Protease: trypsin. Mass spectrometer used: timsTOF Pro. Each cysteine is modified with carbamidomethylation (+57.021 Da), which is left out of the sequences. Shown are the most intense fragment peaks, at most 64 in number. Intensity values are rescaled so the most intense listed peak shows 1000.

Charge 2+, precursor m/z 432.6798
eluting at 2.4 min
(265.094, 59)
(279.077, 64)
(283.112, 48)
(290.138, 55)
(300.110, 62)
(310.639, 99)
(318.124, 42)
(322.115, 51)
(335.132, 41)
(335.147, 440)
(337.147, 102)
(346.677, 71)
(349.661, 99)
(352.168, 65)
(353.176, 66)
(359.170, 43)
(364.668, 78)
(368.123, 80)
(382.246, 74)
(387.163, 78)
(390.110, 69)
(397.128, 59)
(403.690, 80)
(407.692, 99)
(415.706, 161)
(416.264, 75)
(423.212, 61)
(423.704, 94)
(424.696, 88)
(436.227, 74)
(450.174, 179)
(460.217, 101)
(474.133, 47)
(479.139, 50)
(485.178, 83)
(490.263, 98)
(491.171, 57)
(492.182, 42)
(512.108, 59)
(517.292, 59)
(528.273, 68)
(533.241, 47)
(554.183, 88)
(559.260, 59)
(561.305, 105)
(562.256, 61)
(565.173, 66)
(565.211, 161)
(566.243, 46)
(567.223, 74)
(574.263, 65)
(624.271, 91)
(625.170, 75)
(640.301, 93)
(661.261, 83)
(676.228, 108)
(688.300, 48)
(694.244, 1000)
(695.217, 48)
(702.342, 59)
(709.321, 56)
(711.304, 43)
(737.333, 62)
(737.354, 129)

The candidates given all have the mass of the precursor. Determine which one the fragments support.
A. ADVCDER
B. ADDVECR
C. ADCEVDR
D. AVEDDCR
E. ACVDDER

D

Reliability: 98%
Labelled peaks:
m/z 318.124: y2-17
m/z 335.147: y2
m/z 450.174: y3
m/z 565.211: y4
m/z 676.228: y5-18
m/z 694.244: y5